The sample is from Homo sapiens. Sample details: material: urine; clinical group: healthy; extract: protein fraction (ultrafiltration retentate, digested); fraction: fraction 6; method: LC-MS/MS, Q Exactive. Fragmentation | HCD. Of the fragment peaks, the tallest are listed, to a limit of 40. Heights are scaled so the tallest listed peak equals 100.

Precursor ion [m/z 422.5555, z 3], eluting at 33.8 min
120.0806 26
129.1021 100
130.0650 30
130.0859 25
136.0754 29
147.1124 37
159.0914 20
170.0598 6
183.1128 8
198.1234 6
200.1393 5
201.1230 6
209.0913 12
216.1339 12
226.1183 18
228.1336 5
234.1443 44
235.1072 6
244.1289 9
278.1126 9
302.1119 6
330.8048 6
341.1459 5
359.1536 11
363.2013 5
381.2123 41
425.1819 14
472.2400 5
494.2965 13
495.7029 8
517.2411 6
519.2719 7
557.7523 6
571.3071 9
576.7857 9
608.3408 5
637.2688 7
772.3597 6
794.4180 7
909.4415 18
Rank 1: LDKDWNIFSK
Posterior probability: 99%
Modifications: none
Elemental formula: C59H88N14O17
Calculated monoisotopic mass: 1264.6452 Da
Mass error: -0.4 ppm
Cleavages seen: 9 of 9
From protein: Macrophage colony-stimulating factor 1 (CSF1, P09603)
Taxon: Homo sapiens
Marked peaks:
120.0806 26 immonium F
129.1021 100 y1-H2O
130.0650 30 unknown
130.0859 25 y1-NH3
136.0754 29 unknown
147.1124 37 y1
159.0914 20 immonium W
170.0598 6 unknown
183.1128 8 unknown
198.1234 6 unknown
200.1393 5 internal NI-CO
201.1230 6 a2
209.0913 12 unknown
216.1339 12 y2-H2O
226.1183 18 unknown
228.1336 5 internal NI
234.1443 44 y2
235.1072 6 internal FS
244.1289 9 internal DK
278.1126 9 unknown
302.1119 6 internal DW
330.8048 6 unknown
341.1459 5 unknown
359.1536 11 internal DKD
363.2013 5 y3-H2O
381.2123 41 y3
425.1819 14 unknown
472.2400 5 b4
494.2965 13 y4
495.7029 8 unknown
517.2411 6 unknown
519.2719 7 y8++
557.7523 6 unknown
571.3071 9 unknown
576.7857 9 y9++
608.3408 5 y5
637.2688 7 unknown
772.3597 6 b6
794.4180 7 y6
909.4415 18 y7